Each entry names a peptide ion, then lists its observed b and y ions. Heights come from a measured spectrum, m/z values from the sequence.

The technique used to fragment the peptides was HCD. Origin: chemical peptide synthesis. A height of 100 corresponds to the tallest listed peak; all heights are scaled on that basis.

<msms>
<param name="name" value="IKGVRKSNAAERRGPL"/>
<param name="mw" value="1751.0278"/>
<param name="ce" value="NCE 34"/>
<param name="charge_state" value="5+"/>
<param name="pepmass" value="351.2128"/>
<mz>229.1547 286.1761 299.6928 364.2141 399.7327 400.2266 435.2512 442.2773 452.2603 485.2831 492.2727 504.2902 535.7887 599.8362</mz>
<y>6.0 1.0 16.0 5.0 14.0 6.0 16.0 2.0 4.0 7.0 6.0 100.0 10.0 11.0</y>
<label>"y2" "y3" "y5^2" "y6^2" "y7^2" "y11^3" "y8^2" "y4" "y12^3" "y13^3" "y9^2" "y14^3" "y10^2" "y11^2"</label>
</msms>

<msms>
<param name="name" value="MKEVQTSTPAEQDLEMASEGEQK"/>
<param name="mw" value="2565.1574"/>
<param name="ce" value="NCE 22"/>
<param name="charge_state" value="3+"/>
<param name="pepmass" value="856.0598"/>
<mz>147.1128 275.1714 404.2140 461.2354 488.2537 590.2780 616.3123 665.8190 677.3101 682.8035 717.3600 723.3325 748.3472 779.8745 804.3920 831.3698 844.3958 879.3876 881.8936 905.4397 909.9161 975.9335 988.9506 1008.4302 1053.4719 1073.5295 1121.5143 1146.5039 1202.5721 1210.5332 1236.5413</mz>
<y>13.0 27.0 18.0 42.0 13.0 31.0 31.0 18.0 96.0 21.0 8.0 56.0 90.0 49.0 14.0 100.0 100.0 90.0 17.0 55.0 37.0 10.0 14.0 78.0 15.0 14.0 23.0 18.0 20.0 13.0 20.0</y>
<label>"y1" "y2" "y3" "y4" "b4" "y5" "b5" "b12^2" "y6" "y12^2" "b6" "b13^2" "y7" "b14^2" "b7" "y15^2" "b15^2" "y8" "y16^2" "b8" "b16^2" "y18^2" "b18^2" "y9" "b19^2" "b10" "y10" "b21^2" "b11" "b22^2" "y11"</label>
</msms>

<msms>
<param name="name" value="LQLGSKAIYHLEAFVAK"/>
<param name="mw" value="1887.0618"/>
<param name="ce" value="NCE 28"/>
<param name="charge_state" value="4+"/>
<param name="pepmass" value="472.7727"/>
<mz>147.1128 218.1499 242.1499 317.2183 355.2340 389.2289 457.7584 463.9345 464.2867 492.9452 511.9523 535.3239 539.2900 549.6470 556.3166 581.3260 592.3332 595.8320 631.3506 664.3665 677.3799 695.3981 712.8984 738.9141 767.4248 777.4505 786.4327 823.9669 871.4854 914.5094 974.5670 1077.5728</mz>
<y>19.4 16.1 38.7 6.5 1.6 3.2 12.9 1.6 4.8 4.8 27.4 14.5 14.5 100.0 3.2 4.8 30.6 9.7 22.6 25.8 3.2 8.1 11.3 3.2 24.2 25.8 4.8 3.2 1.6 6.5 1.6 3.2</y>
<label>"y1" "y2" "b2" "y3" "b3" "y7^2" "y8^2" "y12^3" "y4" "y13^3" "y14^3" "y5" "y9^2" "y15^3" "b10^2" "b16^3" "y16^3" "y10^2" "y11^2" "y6" "b12^2" "y12^2" "b13^2" "y13^2" "y14^2" "y7" "b14^2" "y15^2" "b16^2" "y8" "b9" "y9"</label>
</msms>

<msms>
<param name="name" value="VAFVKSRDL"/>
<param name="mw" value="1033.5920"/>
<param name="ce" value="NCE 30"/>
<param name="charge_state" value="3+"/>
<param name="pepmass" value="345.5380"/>
<mz>132.1019 171.1128 309.6821 318.1812 359.2163 403.2299 432.7505 468.2691 490.2620 618.3569 717.4254 864.4938</mz>
<y>1.0 6.0 16.0 3.0 22.0 5.0 23.0 30.0 56.0 100.0 60.0 3.0</y>
<label>"y1" "b2" "y5^2" "b3" "y6^2" "y3" "y7^2" "y8^2" "y4" "y5" "y6" "y7"</label>
</msms>

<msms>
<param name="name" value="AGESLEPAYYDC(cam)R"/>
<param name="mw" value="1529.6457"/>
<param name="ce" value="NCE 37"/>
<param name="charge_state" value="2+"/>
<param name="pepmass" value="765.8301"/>
<mz>129.0659 175.1190 258.1085 335.1496 345.1405 450.1765 458.2245 472.7002 613.2399 776.3032 847.3403 944.3931 1073.4357 1186.5198 1273.5518</mz>
<y>7.0 7.0 9.0 62.0 5.0 4.0 2.0 2.0 7.0 7.0 6.0 100.0 17.0 5.0 4.0</y>
<label>"b2" "y1" "b3" "y2" "b4" "y3" "b5" "y7^2" "y4" "y5" "y6" "y7" "y8" "y9" "y10"</label>
</msms>

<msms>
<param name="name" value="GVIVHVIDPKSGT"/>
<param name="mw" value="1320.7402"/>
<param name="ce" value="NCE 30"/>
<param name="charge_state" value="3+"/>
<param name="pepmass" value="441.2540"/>
<mz>120.0655 157.0972 177.0870 245.1370 264.1190 270.1812 392.2140 408.7267 477.2562 489.2667 506.3085 526.7904 583.3324 604.2937 605.3770 717.3777 816.4462 953.5051</mz>
<y>6.0 23.0 1.0 4.0 1.0 2.0 6.0 1.0 52.0 100.0 3.0 12.0 20.0 10.0 2.0 16.0 16.0 5.0</y>
<label>"y1" "b2" "y2" "y5^2" "y3" "b3" "y4" "y8^2" "y9^2" "y5" "b5" "y10^2" "y11^2" "y6" "b6" "y7" "y8" "y9"</label>
</msms>